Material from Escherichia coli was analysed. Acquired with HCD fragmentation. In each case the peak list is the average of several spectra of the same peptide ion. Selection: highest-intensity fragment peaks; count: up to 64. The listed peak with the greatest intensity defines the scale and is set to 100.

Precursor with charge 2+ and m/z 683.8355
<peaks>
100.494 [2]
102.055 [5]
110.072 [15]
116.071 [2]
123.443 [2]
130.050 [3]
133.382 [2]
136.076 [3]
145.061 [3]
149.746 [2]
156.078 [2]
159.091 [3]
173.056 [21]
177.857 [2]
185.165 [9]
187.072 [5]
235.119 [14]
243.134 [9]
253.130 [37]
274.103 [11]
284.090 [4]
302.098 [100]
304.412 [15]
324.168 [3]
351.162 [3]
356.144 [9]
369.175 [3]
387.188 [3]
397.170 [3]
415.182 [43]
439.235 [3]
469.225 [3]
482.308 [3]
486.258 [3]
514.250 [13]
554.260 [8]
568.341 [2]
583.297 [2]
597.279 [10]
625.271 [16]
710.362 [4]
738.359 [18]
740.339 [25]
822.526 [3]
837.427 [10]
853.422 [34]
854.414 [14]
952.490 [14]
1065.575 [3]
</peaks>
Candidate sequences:
- DGELVIWDSVHP: confident
Theoretical neutral mass: 1365.6565 Da
Labelled peaks:
<peaks>
100.494 [2] = none
102.055 [5] = imm. E
110.072 [15] = imm. H
116.071 [2] = y1
123.443 [2] = none
130.050 [3] = none
133.382 [2] = none
136.076 [3] = none
145.061 [3] = a2
149.746 [2] = none
156.078 [2] = none
159.091 [3] = imm. W
173.056 [21] = b2
177.857 [2] = none
185.165 [9] = none
187.072 [5] = internal-GE
235.119 [14] = y2-H2O
243.134 [9] = internal-EL
253.130 [37] = y2
274.103 [11] = a3
284.090 [4] = b3-H2O
302.098 [100] = b3
304.412 [15] = none
324.168 [3] = internal-SVH
351.162 [3] = none
356.144 [9] = none
369.175 [3] = none
387.188 [3] = a4
397.170 [3] = b4-H2O
415.182 [43] = b4
439.235 [3] = y4
469.225 [3] = none
482.308 [3] = none
486.258 [3] = a5
514.250 [13] = b5
554.260 [8] = y5
568.341 [2] = none
583.297 [2] = none
597.279 [10] = none
625.271 [16] = none
710.362 [4] = none
738.359 [18] = none
740.339 [25] = y6
822.526 [3] = none
837.427 [10] = none
853.422 [34] = y7
854.414 [14] = y7 isotope
952.490 [14] = y8
1065.575 [3] = y9
</peaks>